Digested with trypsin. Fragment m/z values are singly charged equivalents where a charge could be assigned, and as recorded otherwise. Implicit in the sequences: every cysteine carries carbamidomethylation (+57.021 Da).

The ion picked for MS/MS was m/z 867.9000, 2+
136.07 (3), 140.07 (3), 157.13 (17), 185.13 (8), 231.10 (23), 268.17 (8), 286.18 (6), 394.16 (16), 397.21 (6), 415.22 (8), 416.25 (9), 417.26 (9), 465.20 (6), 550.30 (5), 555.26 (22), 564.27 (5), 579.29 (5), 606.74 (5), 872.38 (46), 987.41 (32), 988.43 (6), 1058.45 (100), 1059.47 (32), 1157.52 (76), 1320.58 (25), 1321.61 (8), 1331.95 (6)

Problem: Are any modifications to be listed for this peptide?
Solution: No, none.

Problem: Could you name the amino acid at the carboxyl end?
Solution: Arginine (R).

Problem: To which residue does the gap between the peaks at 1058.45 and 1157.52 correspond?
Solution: A gap of 99.07 fits valine (V), residue mass 99.07.

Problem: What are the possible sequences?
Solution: AITEYVADTTDEHNR (secure, 99%)

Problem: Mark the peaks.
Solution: 136.07 [imm. Y], 157.13 [a2], 185.13 [b2], 231.10 [internal TE], 268.17 [b3-H2O], 286.18 [b3], 394.16 [internal TEY], 397.21 [b4-H2O], 415.22 [b4], 555.26 [y4], 872.38 [y7], 987.41 [y8], 1058.45 [y9], 1157.52 [y10], 1320.58 [y11]

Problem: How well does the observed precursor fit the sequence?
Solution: m/z (calc) = 867.9001; error = -0.1 ppm.

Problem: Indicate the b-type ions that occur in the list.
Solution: b2, b3 and b4.

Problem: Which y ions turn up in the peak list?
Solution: y4, y7, y8, y9, y10 and y11.

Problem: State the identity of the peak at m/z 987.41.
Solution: The identity of the m/z 987.41 peak is y8: the last 8 residues (DTTDEHNR), charge 1+.